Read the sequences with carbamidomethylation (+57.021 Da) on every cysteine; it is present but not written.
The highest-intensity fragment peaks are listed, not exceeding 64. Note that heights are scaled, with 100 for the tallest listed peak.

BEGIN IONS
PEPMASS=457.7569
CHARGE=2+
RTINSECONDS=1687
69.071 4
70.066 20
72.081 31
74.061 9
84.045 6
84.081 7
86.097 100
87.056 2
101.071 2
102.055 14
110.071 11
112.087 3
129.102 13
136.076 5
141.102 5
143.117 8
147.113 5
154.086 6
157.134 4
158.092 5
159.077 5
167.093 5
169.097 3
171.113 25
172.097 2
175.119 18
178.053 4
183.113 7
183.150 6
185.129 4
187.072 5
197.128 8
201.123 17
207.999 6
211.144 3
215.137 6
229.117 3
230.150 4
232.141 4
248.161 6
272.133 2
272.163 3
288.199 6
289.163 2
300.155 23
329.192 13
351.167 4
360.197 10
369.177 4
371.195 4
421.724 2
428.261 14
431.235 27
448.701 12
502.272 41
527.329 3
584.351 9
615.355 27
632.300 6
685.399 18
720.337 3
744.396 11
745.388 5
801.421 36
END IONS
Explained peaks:
y1 +R 175.119
y2 +N 289.163
y3 +A 360.197
y4 +A 431.235
y5 +A 502.272
y6 +L 615.355
y7 +E 744.396
y8 +G 801.421
b2 +IG 171.113
b3 +E 300.155
y1-NH3 158.092
y2-NH3 272.133
a2 143.117
a3 272.163
internal-LA-CO 157.134
internal-GE-CO 159.077
internal-LA 185.129
internal-GE 187.072
internal-GELA 371.195
immonium E-H2O 84.045
immonium L/I 86.097
immonium N 87.056
immonium E 102.055
immonium R-NH3 112.087
Best candidate: IGELAAANR (0.99)
Modified residues: none | Chemical formula: C38H67N13O13 | Bond coverage: 8 of 8 | From protein: Multidrug ABC transporter ATPase (RAM_47505, A0A9R0UFF7) | Precursor neutral mass: 913.499 Da

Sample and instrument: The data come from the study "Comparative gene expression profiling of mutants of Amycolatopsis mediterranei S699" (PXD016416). Species of origin: Amycolatopsis mediterranei S699. Conditions of this sample: material: cells. Protease for the digest: trypsin. The spectra were recorded on Q Exactive.